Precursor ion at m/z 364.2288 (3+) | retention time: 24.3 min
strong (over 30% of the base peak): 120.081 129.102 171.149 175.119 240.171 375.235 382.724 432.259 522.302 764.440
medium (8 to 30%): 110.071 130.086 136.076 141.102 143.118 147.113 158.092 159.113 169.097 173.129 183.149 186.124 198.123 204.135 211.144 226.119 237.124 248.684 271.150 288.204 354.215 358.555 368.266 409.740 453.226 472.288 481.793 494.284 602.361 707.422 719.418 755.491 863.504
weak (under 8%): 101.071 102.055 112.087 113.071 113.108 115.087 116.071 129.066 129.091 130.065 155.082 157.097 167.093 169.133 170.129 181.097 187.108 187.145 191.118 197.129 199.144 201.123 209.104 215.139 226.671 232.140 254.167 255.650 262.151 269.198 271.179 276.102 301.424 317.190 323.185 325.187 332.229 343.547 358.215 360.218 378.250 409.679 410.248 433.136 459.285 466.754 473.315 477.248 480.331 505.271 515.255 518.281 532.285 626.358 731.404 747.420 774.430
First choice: KVVGK[Carbamidomethyl]FSIR
Match confidence: 0.90
PTMs: carbamidomethylation on K5; Elemental formula: C50H87N15O12; Theoretical neutral mass: 1089.6659 Da; Mass error: -1.2 ppm; Intensity explained: 54%; Bonds covered: 8 of 8; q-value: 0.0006; Precursor neutral mass: 1089.665 Da
Fragment ions:
175.119	y1
288.204	y2
375.235	y3
522.302	y4
707.422	y5
354.215	y5²⁺
764.440	y6
382.724	y6²⁺
863.504	y7
432.259	y7²⁺
481.793	y8²⁺
158.092	y1-NH3
271.179	y2-NH3
358.215	y3-NH3
505.271	y4-NH3
747.420	y6-NH3
211.144	b2-NH3
358.555	prec-NH3³⁺
129.102	internal VG-CO
157.097	internal VG
171.149	internal VV-CO
173.129	internal SI-CO
199.144	internal VV
201.123	internal SI
477.248	internal GK[Carbamidomethyl]FS
112.087	Imm-R-NH3
120.081	Imm-F

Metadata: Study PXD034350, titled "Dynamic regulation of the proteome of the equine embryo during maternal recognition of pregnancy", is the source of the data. Organism: Equus caballus. Conditions of this sample: material: embryo (conceptus). Proteolysis was carried out with trypsin. MS instrument: Q Exactive HF | fragmentation: HCD.